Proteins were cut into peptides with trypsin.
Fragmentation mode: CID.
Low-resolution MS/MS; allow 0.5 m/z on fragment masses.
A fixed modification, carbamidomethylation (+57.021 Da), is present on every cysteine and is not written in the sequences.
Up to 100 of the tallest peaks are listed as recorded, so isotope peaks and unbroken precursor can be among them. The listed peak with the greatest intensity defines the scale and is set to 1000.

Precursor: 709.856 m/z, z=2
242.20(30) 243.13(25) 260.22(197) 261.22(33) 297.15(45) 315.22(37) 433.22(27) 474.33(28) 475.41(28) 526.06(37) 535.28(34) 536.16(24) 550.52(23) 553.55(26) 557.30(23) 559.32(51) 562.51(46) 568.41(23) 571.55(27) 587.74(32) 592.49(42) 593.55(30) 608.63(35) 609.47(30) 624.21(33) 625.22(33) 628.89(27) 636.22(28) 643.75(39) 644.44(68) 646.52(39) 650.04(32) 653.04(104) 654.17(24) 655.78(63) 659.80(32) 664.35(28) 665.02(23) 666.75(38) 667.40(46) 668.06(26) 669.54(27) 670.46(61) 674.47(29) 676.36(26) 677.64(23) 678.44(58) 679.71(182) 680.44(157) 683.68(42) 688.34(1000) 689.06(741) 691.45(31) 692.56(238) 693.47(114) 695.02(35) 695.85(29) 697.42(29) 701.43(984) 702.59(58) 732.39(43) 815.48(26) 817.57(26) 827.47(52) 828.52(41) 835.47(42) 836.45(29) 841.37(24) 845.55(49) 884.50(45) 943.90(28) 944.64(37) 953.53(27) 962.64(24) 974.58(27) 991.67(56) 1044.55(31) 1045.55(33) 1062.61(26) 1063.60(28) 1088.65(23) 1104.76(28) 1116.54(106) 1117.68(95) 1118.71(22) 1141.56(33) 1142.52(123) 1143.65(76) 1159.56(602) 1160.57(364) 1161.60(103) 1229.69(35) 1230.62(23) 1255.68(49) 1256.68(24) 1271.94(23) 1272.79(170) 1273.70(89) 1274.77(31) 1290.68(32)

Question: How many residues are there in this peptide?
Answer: 12 residues long.

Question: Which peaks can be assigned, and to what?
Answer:
ion	m/z
y2-H2O	242.20
y2	260.22
b3-H2O	297.15
b3	315.22
y4	535.28
y6-H2O	688.34
b7	827.47
y7	835.47
y7 isotope	836.45
b8	884.50
b9	1044.55
b10-H2O	1141.56
b10-NH3	1142.52
b10-NH3 isotope	1143.65
b10	1159.56
b10 isotope	1160.57
b11-NH3	1255.68
b11-NH3 isotope	1256.68
b11	1272.79
b11 isotope	1273.70

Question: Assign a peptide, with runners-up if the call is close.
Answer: [+43.0058]-GTILRENGCDLK
Match confidence: good

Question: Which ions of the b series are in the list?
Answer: b3, b7, b8, b9, b10 and b11.